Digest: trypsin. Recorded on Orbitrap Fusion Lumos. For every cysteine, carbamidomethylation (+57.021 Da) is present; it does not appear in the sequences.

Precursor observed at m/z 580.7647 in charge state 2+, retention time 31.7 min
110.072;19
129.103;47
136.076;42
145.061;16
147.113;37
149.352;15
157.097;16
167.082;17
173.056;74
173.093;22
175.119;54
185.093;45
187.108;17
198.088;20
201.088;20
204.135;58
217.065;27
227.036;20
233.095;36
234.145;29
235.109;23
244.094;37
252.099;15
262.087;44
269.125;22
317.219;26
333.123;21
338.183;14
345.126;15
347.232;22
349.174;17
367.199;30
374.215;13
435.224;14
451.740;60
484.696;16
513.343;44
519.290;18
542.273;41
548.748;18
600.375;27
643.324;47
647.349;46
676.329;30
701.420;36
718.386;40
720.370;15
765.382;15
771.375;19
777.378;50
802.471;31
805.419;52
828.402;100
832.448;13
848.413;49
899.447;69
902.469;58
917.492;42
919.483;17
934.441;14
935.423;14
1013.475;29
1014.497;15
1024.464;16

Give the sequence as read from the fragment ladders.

From precursor m/z 580.7647 and charge 2+, the neutral mass comes to 1159.515 Da.

y ladder as read from the C-terminus, with water plus a proton (19.018) as the base:
y1 175.119: +156.101 = R
y2 338.183: +163.064 = Y
y4 542.273: +204.090 = possibly F + G (order not shown)
y5 643.324: +101.051 = T
y6 771.375: +128.051 = Q
y7 828.402: +57.027 = G
y8 899.447: +71.045 = A
y9 1013.475: +114.028 = N
From the last y ion to the whole peptide (MH+): 147.05 = M(+15.99)

b series, N-terminal residue first, counted from a proton (1.007):
b2 262.087: +261.080 = possibly C(+57.02) + T, or M(+15.99) + N (order not shown)
b3 333.123: +71.036 = A

These singly charged ions give only part of the sequence: M[Oxidation]NAGQT{204.090}YR.

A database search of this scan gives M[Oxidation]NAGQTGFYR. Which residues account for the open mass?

204.090 = GF (calculated 204.090)
The whole peptide comes to 1159.508 Da, against 1159.515 measured.

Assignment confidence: 99%
Interpreted peaks: {"imm(Y)": 136.08, "y1": 175.12, "b2-CH4SO": 198.09, "b2": 262.09, "b3-CH4SO": 269.13, "b3": 333.12, "y2": 338.18, "y4": 542.27, "y5": 643.32, "y6": 771.38, "y7": 828.40, "y8": 899.45, "y9": 1013.48}